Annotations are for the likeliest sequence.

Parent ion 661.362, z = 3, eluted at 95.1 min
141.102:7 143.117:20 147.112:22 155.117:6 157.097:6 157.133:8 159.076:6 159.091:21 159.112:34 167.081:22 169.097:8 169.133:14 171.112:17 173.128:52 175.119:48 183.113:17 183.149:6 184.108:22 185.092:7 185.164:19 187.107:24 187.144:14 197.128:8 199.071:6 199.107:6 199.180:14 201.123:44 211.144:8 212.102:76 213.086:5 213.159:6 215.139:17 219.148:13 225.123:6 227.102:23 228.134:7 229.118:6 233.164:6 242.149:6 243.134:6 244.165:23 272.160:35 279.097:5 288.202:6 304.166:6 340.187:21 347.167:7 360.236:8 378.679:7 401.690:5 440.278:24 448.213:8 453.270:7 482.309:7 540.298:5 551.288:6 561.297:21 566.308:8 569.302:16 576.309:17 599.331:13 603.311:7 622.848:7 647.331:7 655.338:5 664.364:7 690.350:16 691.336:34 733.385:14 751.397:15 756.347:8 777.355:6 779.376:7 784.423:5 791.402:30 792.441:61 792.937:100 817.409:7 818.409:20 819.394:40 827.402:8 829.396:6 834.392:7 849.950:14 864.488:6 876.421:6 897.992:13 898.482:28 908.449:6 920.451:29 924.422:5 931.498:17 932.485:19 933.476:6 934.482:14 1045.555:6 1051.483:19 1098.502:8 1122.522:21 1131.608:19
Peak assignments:
175.119: y1
360.236: y3
576.309: y5
690.350: y6
818.409: y7
931.498: y8
1131.608: y10
566.308: y10²⁺
622.848: y11²⁺
792.441: y14²⁺
897.992: y16²⁺
187.107: b2
169.097: b2-H2O
159.112: a2
340.187: PEL internal
453.270: PELL internal
540.298: PELLS internal
664.364: PNPELL internal
792.937: y14²⁺ isotope
Ranked matches:
1) VSPNPELLSLLQNSEGKR at M+1 0.85
Modified residues: none
Species: Homo sapiens

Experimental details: The sample originates from Homo sapiens. enzyme=trypsin. Ion dissociation was performed by HCD.